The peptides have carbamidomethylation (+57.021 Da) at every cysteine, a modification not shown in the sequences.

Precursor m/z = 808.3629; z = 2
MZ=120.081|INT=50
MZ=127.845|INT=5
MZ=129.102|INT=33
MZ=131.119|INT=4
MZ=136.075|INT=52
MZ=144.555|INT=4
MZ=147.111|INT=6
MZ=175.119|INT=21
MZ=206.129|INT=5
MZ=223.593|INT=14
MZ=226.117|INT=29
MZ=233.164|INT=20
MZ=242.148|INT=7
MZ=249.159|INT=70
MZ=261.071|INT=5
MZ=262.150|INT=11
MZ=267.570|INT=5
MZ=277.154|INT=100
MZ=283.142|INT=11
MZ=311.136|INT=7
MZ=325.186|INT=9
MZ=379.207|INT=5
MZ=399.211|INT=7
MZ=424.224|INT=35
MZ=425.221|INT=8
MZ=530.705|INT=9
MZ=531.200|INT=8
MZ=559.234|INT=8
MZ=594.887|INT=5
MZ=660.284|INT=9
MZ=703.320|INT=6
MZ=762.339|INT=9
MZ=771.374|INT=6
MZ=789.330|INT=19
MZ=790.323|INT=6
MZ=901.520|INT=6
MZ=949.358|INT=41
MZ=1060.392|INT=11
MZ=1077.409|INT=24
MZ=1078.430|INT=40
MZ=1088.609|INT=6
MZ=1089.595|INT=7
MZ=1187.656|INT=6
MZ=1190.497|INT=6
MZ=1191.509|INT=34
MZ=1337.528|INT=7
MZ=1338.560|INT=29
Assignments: imm. Y 136.075; y1+ 175.119; b2-NH3+ 226.117; y2+ 262.150; b9-NH3++ 531.200; b9+ 1078.430; b10+ 1191.509
Best candidate: NKEM[Oxidation]DIDESLYSR
P(correct): 0.85
Also possible: anything else (confidence 0.15)
Formula: C66H106N18O27S; Mass error: -5.1 ppm; Observed mass: 1614.711 Da; Order taken from the database: N1-S9

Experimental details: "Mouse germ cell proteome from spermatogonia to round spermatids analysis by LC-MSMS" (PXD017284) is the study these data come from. Source organism: Mus musculus. Experimental condition: material: male germ cells; fraction: fraction 4. The digest was prepared with trypsin. Instrument = Q Exactive HF; fragmentation = HCD.